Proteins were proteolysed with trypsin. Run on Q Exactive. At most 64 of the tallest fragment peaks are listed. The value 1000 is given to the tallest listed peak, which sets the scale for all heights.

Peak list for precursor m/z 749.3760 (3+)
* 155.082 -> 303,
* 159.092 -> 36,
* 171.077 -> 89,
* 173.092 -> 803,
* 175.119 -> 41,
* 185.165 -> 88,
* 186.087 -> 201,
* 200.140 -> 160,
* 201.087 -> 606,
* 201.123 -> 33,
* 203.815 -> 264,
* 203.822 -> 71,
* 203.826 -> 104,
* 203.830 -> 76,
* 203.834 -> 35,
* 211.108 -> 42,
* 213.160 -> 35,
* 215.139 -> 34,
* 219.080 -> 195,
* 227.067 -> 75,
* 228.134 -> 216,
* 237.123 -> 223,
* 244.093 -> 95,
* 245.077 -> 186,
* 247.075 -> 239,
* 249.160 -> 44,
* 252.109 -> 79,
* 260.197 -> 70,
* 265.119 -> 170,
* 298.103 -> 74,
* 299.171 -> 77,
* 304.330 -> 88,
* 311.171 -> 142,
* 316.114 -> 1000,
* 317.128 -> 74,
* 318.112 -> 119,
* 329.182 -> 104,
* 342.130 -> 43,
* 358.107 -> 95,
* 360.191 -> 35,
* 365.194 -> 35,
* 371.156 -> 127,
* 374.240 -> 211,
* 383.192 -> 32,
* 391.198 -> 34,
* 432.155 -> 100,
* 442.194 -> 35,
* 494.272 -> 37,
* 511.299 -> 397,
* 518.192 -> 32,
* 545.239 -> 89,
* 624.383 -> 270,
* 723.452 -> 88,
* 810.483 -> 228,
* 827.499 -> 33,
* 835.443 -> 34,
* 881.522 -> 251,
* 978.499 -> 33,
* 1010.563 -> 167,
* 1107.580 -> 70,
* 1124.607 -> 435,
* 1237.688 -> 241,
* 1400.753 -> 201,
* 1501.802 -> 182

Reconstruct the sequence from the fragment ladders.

Neutral precursor mass: 2245.106 Da, from m/z 749.3760 at charge 3+.

y series from the C-terminal end, starting value H2O + H+ (19.018):
y2 260.197: +241.179 = a gap that may be K + L/I (this step gives no order)
y3 374.240: +114.043 = N
y4 511.299: +137.059 = H
y5 624.383: +113.084 = L/I
y6 723.452: +99.069 = V
y7 810.483: +87.031 = S
y8 881.522: +71.039 = A
y9 1010.563: +129.041 = E
y10 1124.607: +114.044 = N
y11 1237.688: +113.081 = L/I
y12 1400.753: +163.065 = Y
y13 1501.802: +101.049 = T
From: last y ion; to: whole peptide (MH+); difference: 744.31 = an open gap

The b ions, taken from the N-terminus, build up from a proton (1.007):
b2 201.087: +200.080 = a gap that may be A + E (this step gives no order)
b3 316.114: +115.027 = D
b5 518.192: +202.078 = a gap that may be A + M, or D + S, or T + T (this step gives no order)

Joining the ladders at b 518.192 and y 1501.802: 227.13 = a gap that may be A + R, or L/I + N, or Q + V (this step gives no order)

Combined: {200.080}D{202.078}{227.13}TYLNEASVLHN{241.179}. These steps give only the mass of each gap. Each L may be isoleucine.

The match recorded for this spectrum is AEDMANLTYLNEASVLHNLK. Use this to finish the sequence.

200.080 Da is AE, whose residues add up to 200.080.
202.078 Da is MA, whose residues add up to 202.078.
227.13 Da is NL, whose residues add up to 227.127.
241.179 Da is LK, whose residues add up to 241.179.
Calculated mass 2245.105 Da; observed 2245.106 Da.

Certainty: 99%
Fragment assignments:
* 173.09 = a(2)
* 185.17 = VL-CO internal
* 186.09 = AN internal
* 200.14 = NL-CO internal
* 201.09 = b(2)
* 213.16 = VL internal
* 215.14 = LT internal
* 219.08 = DM-CO internal
* 227.07 = ED-H2O internal
* 228.13 = NL internal
* 237.12 = TY-CO internal
* 244.09 = NE internal
* 245.08 = ED internal
* 247.08 = DM internal
* 252.11 = HN internal
* 260.20 = y(2)
* 265.12 = TY internal
* 298.10 = b(3)-H2O
* 299.17 = ANL internal
* 311.17 = NLT-H2O internal
* 316.11 = b(3)
* 317.13 = MAN internal
* 318.11 = DMA internal
* 329.18 = NLT internal
* 365.19 = LHN internal
* 374.24 = y(3)
* 391.20 = YLN internal
* 432.16 = DMAN internal
* 494.27 = y(4)-NH3
* 511.30 = y(4)
* 518.19 = b(5)
* 624.38 = y(5)
* 723.45 = y(6)
* 810.48 = y(7)
* 881.52 = y(8)
* 1010.56 = y(9)
* 1107.58 = y(10)-NH3
* 1124.61 = y(10)
* 1237.69 = y(11)
* 1400.75 = y(12)
* 1501.80 = y(13)